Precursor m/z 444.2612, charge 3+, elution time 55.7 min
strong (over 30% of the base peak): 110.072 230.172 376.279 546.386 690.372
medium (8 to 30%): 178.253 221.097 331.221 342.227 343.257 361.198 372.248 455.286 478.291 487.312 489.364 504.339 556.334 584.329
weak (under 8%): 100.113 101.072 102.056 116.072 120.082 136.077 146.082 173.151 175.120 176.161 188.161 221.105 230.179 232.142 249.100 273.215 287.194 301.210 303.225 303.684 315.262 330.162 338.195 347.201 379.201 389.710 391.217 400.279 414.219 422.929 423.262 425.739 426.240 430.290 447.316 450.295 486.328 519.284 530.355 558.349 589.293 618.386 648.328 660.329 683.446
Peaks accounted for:
102.056 → imm. E
110.072 → imm. H
230.172 → whole tag
273.215 → a1
301.210 → b1
342.227 → y4++
372.248 → b2
376.279 → y1
422.929 → parent-CH4SO+++
423.262 → parent-CH4SO+++ isotope
455.286 → b3-CH4SO
489.364 → y2
519.284 → b3
546.386 → y3
584.329 → b4-CH4SO
648.328 → b4
683.446 → y4
Call: [TMT6plex]-AAM[Oxidation]EHGLK[TMT6plex], 99%
Modifications: a TMT 6/10/11-plex tag on the N-terminus, oxidation on M3 and a TMT 6/10/11-plex tag on K8
Calculated mass: 1329.7481 Da
Error: +10.3 ppm
Intensity explained: 52%
Bond coverage: 7 of 7
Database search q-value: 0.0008
Protein: Small ribosomal subunit protein uS11 (rpsK, B8G1Z2)
Location: 73-80
Order taken from the database: none

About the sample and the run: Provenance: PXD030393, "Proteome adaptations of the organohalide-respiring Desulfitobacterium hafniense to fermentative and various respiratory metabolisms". Origin (species): Desulfitobacterium hafniense DCB-2. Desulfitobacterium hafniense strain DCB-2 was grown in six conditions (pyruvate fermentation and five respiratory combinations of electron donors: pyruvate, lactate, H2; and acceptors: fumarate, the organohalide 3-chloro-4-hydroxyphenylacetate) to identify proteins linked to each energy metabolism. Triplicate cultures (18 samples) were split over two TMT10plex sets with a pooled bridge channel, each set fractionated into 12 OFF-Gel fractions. Experimental condition: strain: DCB-2; material: cells; extract: OFF-Gel peptide fraction; fraction: 09. Enzyme: trypsin. Spectra from Orbitrap Fusion Lumos, fragmentation method HCD.